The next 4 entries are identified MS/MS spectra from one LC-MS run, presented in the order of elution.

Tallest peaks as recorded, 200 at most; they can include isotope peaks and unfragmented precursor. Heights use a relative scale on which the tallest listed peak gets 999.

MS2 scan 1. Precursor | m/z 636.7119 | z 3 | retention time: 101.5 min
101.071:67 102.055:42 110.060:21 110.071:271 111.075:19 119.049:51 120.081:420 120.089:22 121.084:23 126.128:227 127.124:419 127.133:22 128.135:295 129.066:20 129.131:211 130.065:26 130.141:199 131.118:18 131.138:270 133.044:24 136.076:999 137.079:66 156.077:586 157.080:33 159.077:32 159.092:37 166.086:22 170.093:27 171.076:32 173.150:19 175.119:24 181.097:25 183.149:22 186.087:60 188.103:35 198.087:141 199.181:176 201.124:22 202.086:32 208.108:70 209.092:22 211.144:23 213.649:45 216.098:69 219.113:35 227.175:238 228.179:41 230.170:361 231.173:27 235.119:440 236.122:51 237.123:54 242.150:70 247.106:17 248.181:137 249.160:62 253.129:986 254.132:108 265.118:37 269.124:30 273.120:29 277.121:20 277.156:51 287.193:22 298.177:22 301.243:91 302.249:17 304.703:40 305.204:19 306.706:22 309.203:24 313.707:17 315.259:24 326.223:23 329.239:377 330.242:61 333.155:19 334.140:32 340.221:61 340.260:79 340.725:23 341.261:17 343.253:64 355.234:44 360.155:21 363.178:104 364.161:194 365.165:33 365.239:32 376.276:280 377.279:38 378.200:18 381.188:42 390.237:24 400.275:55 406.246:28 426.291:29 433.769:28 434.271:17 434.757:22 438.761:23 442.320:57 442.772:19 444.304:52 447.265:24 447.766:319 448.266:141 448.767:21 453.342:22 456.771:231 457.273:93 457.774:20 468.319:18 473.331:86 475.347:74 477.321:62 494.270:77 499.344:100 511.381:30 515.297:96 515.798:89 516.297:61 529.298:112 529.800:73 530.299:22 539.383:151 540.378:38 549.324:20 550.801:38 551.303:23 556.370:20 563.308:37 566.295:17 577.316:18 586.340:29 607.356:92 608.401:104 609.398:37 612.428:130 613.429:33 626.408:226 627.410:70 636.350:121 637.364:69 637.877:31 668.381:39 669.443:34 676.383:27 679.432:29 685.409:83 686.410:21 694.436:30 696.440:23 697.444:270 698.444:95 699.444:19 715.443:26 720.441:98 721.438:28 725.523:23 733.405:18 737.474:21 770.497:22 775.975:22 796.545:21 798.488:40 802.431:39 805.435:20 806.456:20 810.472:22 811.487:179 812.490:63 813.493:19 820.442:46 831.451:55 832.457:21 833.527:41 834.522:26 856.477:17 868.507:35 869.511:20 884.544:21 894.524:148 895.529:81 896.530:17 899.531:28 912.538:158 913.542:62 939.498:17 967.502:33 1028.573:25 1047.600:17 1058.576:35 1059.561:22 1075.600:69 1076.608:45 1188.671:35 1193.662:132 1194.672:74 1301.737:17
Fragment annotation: 156.077 y1; 253.129 y2; 381.188 y3; 494.270 y4; 607.356 y5; 720.441 y6; 833.527 y7; 549.324 y9++; 329.239 b1; 426.291 b2; 626.408 b4; 697.444 b5; 811.487 b6; 912.538 b7; 1075.600 b8; 235.119 y2-H2O; 363.178 y3-H2O; 364.161 y3-NH3; 1193.662 y10-H2O; 733.405 y13-NH3++; 608.401 b4-H2O; 679.432 b5-H2O; 894.524 b7-H2O; 1058.576 b8-NH3; 301.243 a1; 511.381 a3; 884.544 a7; 1047.600 a8; 159.077 SA internal; 183.149 PL-CO internal; 186.087 AN internal; 188.103 NT-CO internal; 198.087 NT-H2O internal; 199.181 LL-CO internal; 201.124 LS internal; 211.144 PL internal; 216.098 NT internal; 227.175 LL internal; 237.123 TY-CO internal; 242.150 IQ internal; 247.106 TY-H2O internal; 249.160 YL-CO internal; 265.118 TY internal; 273.120 SAN internal; 277.156 YL internal; 298.177 PLS internal; 340.260 LLL internal; 355.234 LIQ internal; 378.200 TYL internal; 390.237 YLL internal; 453.342 LLLI internal; 468.319 LLIQ internal; 101.071 Q immonium; 110.071 H immonium; 136.076 Y immonium; 230.170 whole tag; 126.128 tag reporter; 127.124 tag reporter; 127.133 tag reporter; 128.135 tag reporter; 129.131 tag reporter; 130.141 tag reporter; 131.138 tag reporter; 111.075 H immonium iso1; 137.079 Y immonium iso1; 157.080 y1 iso1; 228.179 LL internal iso1; 231.173 whole tag iso1; 236.122 y2-H2O iso1; 254.132 y2 iso1; 302.249 a1 iso1; 330.242 b1 iso1; 341.261 LLL internal iso1; 365.165 y3-NH3 iso1; 627.410 b4 iso1; 698.444 b5 iso1; 699.444 b5 iso2; 812.490 b6 iso1; 813.493 b6 iso2; 895.529 b7-H2O iso1; 896.530 b7-H2O iso2; 913.542 b7 iso1; 1076.608 b8 iso1; 1194.672 y10-H2O iso1
ID: (tmt)-VPLSANTYLLLIQPH
P(correct): 0.99
Close rivals: none
Calculated monoisotopic mass: 1907.1083 Da; Precursor mass error: +2.9 ppm; Termini: one end was not made by the enzyme; Order not fixed by the main ion series: L3-S4

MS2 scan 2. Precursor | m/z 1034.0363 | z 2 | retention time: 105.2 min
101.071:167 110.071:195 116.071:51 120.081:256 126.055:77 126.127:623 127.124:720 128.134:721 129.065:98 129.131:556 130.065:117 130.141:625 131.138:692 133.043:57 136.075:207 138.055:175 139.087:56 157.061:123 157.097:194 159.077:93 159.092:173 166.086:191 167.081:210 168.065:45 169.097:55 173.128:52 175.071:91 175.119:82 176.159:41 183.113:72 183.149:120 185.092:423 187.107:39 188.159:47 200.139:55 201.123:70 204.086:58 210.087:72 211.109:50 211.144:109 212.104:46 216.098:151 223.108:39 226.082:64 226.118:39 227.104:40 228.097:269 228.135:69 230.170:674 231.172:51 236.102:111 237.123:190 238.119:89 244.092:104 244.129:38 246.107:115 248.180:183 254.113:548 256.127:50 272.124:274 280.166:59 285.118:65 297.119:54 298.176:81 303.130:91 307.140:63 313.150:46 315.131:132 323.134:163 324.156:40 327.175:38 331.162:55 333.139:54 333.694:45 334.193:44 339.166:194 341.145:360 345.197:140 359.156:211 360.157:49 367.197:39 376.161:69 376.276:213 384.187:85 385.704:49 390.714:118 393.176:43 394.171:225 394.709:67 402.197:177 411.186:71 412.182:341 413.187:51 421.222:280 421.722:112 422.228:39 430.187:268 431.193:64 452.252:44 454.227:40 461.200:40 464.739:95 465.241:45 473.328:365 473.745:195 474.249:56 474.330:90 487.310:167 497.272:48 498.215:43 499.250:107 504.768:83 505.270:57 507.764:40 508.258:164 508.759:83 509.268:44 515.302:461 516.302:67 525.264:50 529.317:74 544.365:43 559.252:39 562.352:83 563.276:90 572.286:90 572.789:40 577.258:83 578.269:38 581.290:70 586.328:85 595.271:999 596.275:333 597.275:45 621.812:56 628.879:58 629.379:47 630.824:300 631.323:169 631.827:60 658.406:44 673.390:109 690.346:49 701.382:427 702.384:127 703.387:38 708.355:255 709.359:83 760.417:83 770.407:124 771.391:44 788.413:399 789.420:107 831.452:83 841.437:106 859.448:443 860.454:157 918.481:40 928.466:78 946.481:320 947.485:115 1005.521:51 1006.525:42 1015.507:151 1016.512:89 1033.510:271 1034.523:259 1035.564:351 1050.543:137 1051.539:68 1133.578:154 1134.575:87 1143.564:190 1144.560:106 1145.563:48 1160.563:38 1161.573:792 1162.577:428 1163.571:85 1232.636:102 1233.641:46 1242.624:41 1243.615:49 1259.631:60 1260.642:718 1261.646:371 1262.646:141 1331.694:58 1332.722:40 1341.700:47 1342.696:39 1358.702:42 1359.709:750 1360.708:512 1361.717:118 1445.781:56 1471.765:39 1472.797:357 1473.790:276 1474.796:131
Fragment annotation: 166.086 y1; 237.123 y2; 324.156 y3; 411.186 y4; 498.215 y5; 595.271 y6; 708.355 y7; 345.197 b1; 515.302 b3; 701.382 b4; 788.413 b5; 859.448 b6; 946.481 b7; 1161.573 b9; 1260.642 b10; 1359.709 b11; 1472.797 b12; 393.176 y4-H2O; 577.258 y6-H2O; 690.346 y7-H2O; 770.407 b5-H2O; 841.437 b6-H2O; 928.466 b7-H2O; 1015.507 b8-H2O; 1143.564 b9-H2O; 1242.624 b10-H2O; 1243.615 b10-NH3; 1341.700 b11-H2O; 487.310 a3; 673.390 a4; 760.417 a5; 831.452 a6; 918.481 a7; 1133.578 a9; 157.061 SS-H2O internal; 157.097 PS-CO internal; 159.077 SA internal; 167.081 PS-H2O internal; 175.071 SS internal; 183.149 LP-CO internal; 185.092 PS internal; 200.139 QV-CO internal; 211.144 LP internal; 216.098 SQ internal; 228.097 SAS-H2O internal; 228.135 QV internal; 246.107 SAS internal; 254.113 PSS-H2O internal; 272.124 PSS internal; 280.166 LPS-H2O internal; 285.118 SSQ-H2O internal; 298.176 LPS internal; 303.130 SSQ internal; 333.139 SASS internal; 359.156 PSSS internal; 402.197 SSQV internal; 101.071 Q immonium; 120.081 F immonium; 159.092 W immonium; 230.170 whole tag; 126.127 tag reporter; 127.124 tag reporter; 128.134 tag reporter; 129.131 tag reporter; 130.141 tag reporter; 131.138 tag reporter; 231.172 whole tag iso1; 360.157 PSSS internal iso1; 516.302 b3 iso1; 596.275 y6 iso1; 597.275 y6 iso2; 702.384 b4 iso1; 703.387 b4 iso2; 709.359 y7 iso1; 789.420 b5 iso1; 860.454 b6 iso1; 947.485 b7 iso1; 1016.512 b8-H2O iso1; 1134.575 a9 iso1; 1144.560 b9-H2O iso1; 1145.563 b9-H2O iso2; 1162.577 b9 iso1; 1163.571 b9 iso2; 1261.646 b10 iso1; 1262.646 b10 iso2; 1342.696 b11-H2O iso1; 1360.708 b11 iso1; 1361.717 b11 iso2; 1473.790 b12 iso1; 1474.796 b12 iso2
ID: (tmt)-DGLWSASSQVVLPSSSAF
P(correct): 0.99
Close rivals: none
Calculated monoisotopic mass: 2066.0523 Da; Precursor mass error: +2.8 ppm; Termini: one end was not made by the enzyme; Order not fixed by the main ion series: G2-L3, S8-Q9

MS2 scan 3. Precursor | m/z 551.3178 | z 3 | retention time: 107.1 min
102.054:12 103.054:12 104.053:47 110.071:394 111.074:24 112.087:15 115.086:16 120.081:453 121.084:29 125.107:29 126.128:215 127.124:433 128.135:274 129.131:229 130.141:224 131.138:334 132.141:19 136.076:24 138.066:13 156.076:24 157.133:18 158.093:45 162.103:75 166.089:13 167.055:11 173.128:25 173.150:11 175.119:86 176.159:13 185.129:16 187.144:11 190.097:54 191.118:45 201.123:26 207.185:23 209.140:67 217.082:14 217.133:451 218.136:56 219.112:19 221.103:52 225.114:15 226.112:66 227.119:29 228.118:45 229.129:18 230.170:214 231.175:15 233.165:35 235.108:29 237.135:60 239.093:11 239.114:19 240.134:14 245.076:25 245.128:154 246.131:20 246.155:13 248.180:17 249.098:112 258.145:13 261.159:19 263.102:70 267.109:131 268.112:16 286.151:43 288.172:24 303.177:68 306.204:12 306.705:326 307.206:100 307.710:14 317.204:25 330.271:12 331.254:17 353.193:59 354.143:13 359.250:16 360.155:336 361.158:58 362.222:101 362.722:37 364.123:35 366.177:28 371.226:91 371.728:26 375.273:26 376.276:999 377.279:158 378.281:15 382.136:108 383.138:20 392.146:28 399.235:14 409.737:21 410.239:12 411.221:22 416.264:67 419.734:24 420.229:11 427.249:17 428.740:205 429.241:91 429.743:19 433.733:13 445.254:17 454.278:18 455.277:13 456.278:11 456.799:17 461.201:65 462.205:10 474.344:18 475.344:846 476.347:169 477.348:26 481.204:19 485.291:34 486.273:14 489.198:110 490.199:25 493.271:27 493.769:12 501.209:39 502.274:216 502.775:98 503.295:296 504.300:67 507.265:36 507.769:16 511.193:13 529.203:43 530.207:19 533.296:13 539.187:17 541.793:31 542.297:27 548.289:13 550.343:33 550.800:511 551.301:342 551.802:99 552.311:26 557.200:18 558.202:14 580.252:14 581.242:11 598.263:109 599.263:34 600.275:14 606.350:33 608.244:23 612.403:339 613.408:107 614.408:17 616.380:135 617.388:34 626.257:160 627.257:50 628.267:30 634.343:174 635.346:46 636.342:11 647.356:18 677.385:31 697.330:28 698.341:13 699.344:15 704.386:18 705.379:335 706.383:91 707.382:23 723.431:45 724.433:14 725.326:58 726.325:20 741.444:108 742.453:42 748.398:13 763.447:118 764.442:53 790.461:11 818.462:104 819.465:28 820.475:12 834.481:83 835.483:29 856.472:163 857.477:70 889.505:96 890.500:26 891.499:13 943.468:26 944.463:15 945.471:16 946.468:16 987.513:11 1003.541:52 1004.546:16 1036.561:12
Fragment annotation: 175.119 y1; 246.155 y2; 303.177 y3; 616.380 y6; 763.447 y7; 834.481 y8; 317.204 b1; 416.264 b2; 503.295 b3; 634.343 b4; 705.379 b5; 818.462 b6; 889.505 b7; 1036.561 b8; 158.093 y1-NH3; 229.129 y2-NH3; 286.151 y3-NH3; 399.235 y4-NH3; 486.273 y5-NH3; 485.291 b3-H2O; 606.350 a4; 677.385 a5; 240.134 SLG-H2O internal; 258.145 SLG internal; 371.226 LSLG internal; 104.053 M immonium; 112.087 R-NH3 immonium; 120.081 F immonium; 230.170 whole tag; 126.128 tag reporter; 127.124 tag reporter; 128.135 tag reporter; 129.131 tag reporter; 130.141 tag reporter; 131.138 tag reporter; 121.084 F immonium iso1; 132.141 tag reporter iso1; 231.175 whole tag iso1; 504.300 b3 iso1; 617.388 y6 iso1; 635.346 b4 iso1; 706.383 b5 iso1; 707.382 b5 iso2; 819.465 b6 iso1; 820.475 b6 iso2; 835.483 y8 iso1
ID: (tmt)-SVSMALAFLSLGAR
P(correct): 0.99
Close rivals: none
Calculated monoisotopic mass: 1650.9330 Da; Precursor mass error: -0.9 ppm; Termini: one end was not made by the enzyme; Order not fixed by the main ion series: L9-L11

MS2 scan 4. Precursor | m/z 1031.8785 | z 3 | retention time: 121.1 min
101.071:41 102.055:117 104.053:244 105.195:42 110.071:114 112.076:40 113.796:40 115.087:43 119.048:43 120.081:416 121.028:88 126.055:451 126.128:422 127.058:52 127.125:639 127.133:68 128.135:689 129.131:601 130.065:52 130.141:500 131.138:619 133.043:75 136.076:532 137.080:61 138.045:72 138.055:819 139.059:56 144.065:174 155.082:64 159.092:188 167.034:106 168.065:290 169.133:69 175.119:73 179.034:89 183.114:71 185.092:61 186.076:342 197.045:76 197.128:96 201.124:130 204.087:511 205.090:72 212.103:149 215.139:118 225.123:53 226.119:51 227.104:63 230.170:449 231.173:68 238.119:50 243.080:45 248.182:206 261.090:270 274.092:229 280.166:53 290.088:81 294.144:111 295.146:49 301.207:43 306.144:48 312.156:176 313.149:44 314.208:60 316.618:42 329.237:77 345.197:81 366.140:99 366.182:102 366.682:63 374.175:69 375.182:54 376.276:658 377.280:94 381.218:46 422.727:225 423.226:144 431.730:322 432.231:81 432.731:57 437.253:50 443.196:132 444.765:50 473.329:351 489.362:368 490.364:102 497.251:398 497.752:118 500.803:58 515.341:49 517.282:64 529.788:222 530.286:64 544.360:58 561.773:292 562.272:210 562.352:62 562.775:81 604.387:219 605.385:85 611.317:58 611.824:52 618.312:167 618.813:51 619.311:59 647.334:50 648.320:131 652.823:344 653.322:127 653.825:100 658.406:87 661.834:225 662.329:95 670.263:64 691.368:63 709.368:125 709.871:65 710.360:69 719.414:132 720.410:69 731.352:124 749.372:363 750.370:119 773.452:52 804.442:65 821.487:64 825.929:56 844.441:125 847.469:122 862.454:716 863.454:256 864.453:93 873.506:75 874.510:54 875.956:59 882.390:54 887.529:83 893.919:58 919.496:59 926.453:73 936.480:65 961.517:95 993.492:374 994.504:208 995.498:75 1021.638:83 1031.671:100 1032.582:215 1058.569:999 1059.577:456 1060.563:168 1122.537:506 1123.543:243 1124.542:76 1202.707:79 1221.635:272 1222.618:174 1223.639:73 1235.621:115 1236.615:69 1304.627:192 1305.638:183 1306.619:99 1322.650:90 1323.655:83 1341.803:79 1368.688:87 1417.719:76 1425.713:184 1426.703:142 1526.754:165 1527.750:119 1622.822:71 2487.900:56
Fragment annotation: 376.276 y1; 489.362 y2; 604.387 y3; 719.414 y4; 847.469 y5; 961.517 y6; 345.197 b1; 517.282 b3; 648.320 b4; 749.372 b5; 862.454 b6; 993.492 b7; 1122.537 b8; 1235.621 b9; 1322.650 b10; 731.352 b5-H2O; 844.441 b6-H2O; 1417.719 b11-H2O; 306.144 TGF internal; 314.208 ISL internal; 374.175 IME internal; 101.071 Q immonium; 102.055 E immonium; 104.053 M immonium; 120.081 F immonium; 136.076 Y immonium; 230.170 whole tag; 126.128 tag reporter; 127.125 tag reporter; 127.133 tag reporter; 128.135 tag reporter; 129.131 tag reporter; 130.141 tag reporter; 131.138 tag reporter; 137.080 Y immonium iso1; 231.173 whole tag iso1; 377.280 y1 iso1; 490.364 y2 iso1; 605.385 y3 iso1; 750.370 b5 iso1; 863.454 b6 iso1; 864.453 b6 iso2; 1123.543 b8 iso1; 1124.542 b8 iso2; 1236.615 b9 iso1; 1323.655 b10 iso1
ID: (tmt)-DATMTIMEISLLTGFYP(ox)NQDDLK(tmt) isolated at M+3
P(correct): 0.90
Close rivals: none
Calculated monoisotopic mass: 3089.5707 Da; Species: Bos taurus; Order not fixed by the main ion series: A2-T3, L11-P17

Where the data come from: Sample: Bos taurus. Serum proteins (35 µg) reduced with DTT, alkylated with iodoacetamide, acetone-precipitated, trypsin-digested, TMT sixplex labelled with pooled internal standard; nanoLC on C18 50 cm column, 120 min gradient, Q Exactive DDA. Proteins were cut into peptides with trypsin. MS/MS acquired on Q Exactive.